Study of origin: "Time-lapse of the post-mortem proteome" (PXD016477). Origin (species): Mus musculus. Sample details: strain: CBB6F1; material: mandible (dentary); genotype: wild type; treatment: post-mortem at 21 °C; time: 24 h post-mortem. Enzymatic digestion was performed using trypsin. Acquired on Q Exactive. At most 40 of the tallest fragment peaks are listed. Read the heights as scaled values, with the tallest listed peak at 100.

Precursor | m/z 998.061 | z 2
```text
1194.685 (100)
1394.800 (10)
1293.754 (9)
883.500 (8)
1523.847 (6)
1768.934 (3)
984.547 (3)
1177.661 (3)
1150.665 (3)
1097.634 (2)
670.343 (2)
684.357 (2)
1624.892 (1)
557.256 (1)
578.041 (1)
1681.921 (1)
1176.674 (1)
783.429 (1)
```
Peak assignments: 883.50 y8, 984.55 y9 +T, 1097.63 y10 +L, 1194.69 y11 +P, 1293.75 y12 +V, 1394.80 y13 +T, 1523.85 y14 +E, 1624.89 y15 +T, 1681.92 y16 +G, 1768.93 y17 +S, 1176.67 y11-H2O, 1177.66 y11-NH3, 684.36 b7-H2O, 783.43 b8-H2O
Call: ILSGTETVPLTPVAQEALR
P(correct): 0.99
Elemental formula: C88H151N23O29 | Cleavages seen: 10 of 18 | Protein match: Titin (Ttn, A2ASS6) | Location: 33706-33724 | Taxon: Mus musculus | Termini: one end was not made by the enzyme | Order not fixed by the main ion series: P12-R19